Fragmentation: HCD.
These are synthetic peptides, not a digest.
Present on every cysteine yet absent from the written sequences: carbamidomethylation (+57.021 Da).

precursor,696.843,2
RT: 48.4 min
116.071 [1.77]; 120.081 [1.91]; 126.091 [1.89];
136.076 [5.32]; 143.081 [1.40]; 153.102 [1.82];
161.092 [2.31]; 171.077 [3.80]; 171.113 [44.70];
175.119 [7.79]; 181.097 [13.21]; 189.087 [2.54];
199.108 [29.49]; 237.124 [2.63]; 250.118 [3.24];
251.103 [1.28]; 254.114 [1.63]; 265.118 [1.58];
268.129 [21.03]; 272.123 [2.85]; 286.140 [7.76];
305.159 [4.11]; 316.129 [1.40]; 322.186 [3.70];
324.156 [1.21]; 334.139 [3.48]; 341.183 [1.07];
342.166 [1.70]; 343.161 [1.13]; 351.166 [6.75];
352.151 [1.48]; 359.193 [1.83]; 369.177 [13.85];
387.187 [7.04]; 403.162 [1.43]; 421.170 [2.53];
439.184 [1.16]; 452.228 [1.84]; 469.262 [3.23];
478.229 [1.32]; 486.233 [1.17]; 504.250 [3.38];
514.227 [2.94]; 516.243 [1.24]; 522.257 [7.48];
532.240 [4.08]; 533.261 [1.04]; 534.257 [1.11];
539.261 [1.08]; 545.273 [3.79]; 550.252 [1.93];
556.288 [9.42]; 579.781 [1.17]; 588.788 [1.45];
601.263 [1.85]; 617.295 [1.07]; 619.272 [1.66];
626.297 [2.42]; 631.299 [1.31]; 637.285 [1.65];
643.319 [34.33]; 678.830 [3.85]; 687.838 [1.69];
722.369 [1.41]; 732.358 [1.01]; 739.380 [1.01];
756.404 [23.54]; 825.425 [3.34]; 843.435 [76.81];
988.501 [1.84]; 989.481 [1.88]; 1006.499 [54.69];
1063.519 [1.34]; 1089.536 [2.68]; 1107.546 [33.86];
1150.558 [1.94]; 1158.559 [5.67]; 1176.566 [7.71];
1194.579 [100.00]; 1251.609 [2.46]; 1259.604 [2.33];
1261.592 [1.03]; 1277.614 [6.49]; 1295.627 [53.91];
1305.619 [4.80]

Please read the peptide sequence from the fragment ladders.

The precursor ion (m/z 696.843, charge 2+) has a neutral mass of 1391.671 Da.

y-ion ladder, read starting at the C-terminus, from H2O plus a proton (19.018):
y1 175.119: +156.101 = R
y2 322.186: +147.067 = F
y4 556.288: +234.102 = a mass that would fit A + Y, or F + S, or H + P
y5 643.319: +87.031 = S
y6 756.404: +113.085 = L/I
y7 843.435: +87.031 = S
y8 1006.499: +163.064 = Y
y9 1107.546: +101.047 = T
y10 1194.579: +87.033 = S
y11 1295.627: +101.048 = T
Subtracting the last y ion from MH+: 97.05 = P

The b ions, taken from the N-terminus, build up from a proton (1.007):
b2 199.108: +198.101 = a mass that would fit P + T
b3 286.140: +87.032 = S
b4 387.187: +101.047 = T
b5 550.252: +163.065 = Y
b6 637.285: +87.033 = S

That gives PTSTYSLS(234.102 Da)FR; these steps do not settle the rest. Any L could be I.

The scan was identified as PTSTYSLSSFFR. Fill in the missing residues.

- SF: calculated 234.100, observed 234.102
Total: 1391.672 Da calculated, 1391.671 Da from the precursor.

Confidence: secure
Fragment annotation:
ion	m/z
y1	175.12
y2	322.19
y4	556.29
y5	643.32
y6	756.40
y7	843.44
y8	1006.50
y9	1107.55
y10	1194.58
y11	1295.63
b2	199.11
b3	286.14
b4	387.19
b5	550.25
b6	637.29
y2-NH3	305.16
y3-NH3	452.23
y4-NH3	539.26
y5-NH3	626.30
y6-NH3	739.38
y7-H2O	825.43
y8-NH3	989.48
y9-H2O	1089.54
y9-H2O++	545.27
y10-H2O	1176.57
y10-H2O++	588.79
y11-H2O	1277.61
b2-H2O	181.10
b3-H2O	268.13
b4-H2O	369.18
b5-H2O	532.24
b6-H2O	619.27
b7-H2O	732.36
a2	171.11
a4	359.19
a5	522.26
prec-H2O++	687.84
int. TS-CO	161.09
int. TS-H2O	171.08
int. TS	189.09
int. TY-CO	237.12
int. YS	251.10
int. TY	265.12
int. STY-H2O	334.14
int. STY	352.15
int. STYS	439.18
imm(F)	120.08
imm(Y)	136.08